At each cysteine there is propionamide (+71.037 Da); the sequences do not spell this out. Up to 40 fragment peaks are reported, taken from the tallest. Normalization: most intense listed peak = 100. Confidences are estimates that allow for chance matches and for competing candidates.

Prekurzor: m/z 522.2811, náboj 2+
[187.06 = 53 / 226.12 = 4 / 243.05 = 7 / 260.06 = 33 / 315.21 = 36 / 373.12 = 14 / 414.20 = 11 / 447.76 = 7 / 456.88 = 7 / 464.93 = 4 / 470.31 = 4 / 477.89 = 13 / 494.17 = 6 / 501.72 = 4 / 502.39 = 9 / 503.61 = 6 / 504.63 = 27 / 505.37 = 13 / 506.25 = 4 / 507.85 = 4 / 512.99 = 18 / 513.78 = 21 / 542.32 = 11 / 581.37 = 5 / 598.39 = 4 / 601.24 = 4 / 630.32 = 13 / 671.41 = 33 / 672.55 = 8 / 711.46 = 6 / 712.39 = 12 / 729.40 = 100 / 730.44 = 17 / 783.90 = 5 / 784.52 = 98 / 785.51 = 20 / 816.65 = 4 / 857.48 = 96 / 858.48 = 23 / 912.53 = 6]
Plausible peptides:
  MQLEQVKPA (very strong, 99%)
Mods: none; Chemical formula: C45H78N12O14S; Monoisotopic mass: 1042.5481 Da
Fragment ions:
y2	187.06
b2-NH3	243.05
b2	260.06
y3	315.21
b3	373.12
y4	414.20
y8-H2O^2+	447.76
y8^2+	456.88
b8^2+	477.89
b4	502.39
y5	542.32
b5	630.32
y6	671.41
y6 13C	672.55
b6-H2O	711.46
b6-NH3	712.39
b6	729.40
b6 13C	730.44
y7	784.52
y7 13C	785.51
b7	857.48
b7 13C	858.48
y8	912.53

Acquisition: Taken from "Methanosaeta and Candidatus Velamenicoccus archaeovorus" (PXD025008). Experimental condition: run type: fraction series; organism: Methanosaeta and Candidatus Velamenicoccus archaeovorus (enrichment culture); material: cells; medium: methanogenic medium with limonene as carbon source; extract: 10 000 S pellet (10kS cells); fraction: gel slice 10. Digested with trypsin. Fragment spectra were generated by CID and measured on LTQ Orbitrap Velos. The fragment scans are low resolution (about ±0.5 m/z).